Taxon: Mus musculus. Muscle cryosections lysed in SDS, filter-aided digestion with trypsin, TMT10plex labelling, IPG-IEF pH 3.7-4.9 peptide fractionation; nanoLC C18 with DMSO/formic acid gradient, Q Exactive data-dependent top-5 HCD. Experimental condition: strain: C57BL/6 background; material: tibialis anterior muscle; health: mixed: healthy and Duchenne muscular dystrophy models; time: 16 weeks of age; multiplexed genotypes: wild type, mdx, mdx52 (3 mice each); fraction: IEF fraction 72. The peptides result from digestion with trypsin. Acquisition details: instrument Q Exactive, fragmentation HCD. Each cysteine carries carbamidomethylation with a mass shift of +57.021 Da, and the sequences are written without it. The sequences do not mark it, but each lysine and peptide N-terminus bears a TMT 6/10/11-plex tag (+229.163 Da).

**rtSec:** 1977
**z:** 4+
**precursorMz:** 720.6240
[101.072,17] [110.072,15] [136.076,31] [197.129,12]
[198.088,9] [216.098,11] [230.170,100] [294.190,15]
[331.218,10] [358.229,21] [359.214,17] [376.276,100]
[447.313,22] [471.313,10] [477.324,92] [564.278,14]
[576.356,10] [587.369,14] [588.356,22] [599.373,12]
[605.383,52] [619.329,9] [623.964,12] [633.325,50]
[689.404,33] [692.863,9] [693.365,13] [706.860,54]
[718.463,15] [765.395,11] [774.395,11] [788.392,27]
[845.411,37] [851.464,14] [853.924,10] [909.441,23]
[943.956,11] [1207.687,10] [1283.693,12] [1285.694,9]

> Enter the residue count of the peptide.
The peptide is 19 residues long.

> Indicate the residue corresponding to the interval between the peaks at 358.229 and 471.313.
Here the gap is 113.084, a match for leucine or isoleucine (L/I) with its residue mass of 113.084.

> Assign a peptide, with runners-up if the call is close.
QLQHDREEFYNQSQELQTK 0.99

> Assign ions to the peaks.
- intact tag, 230.170
- y1, 376.276
- y2, 477.324
- b9++, 706.860
- y3, 605.383
- b8++, 633.325
- b11++, 845.411
- immonium Y, 136.076
- b10++, 788.392
- b12++, 909.441
- y3-NH3, 588.356
- b1, 358.229
- immonium Q, 101.072
- y4, 718.463
- immonium H, 110.072
- y3-H2O++, 294.190
- y3-H2O, 587.369
- b5, 851.464
- b3, 599.373
- int. QS, 216.098
- b13-H2O++, 943.956
- b2, 471.313
- int. QS-H2O, 198.088

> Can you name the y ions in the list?
y1, y2, y3 and y4.

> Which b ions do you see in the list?
b1, b2, b3, b5, b8, b9, b10, b11 and b12.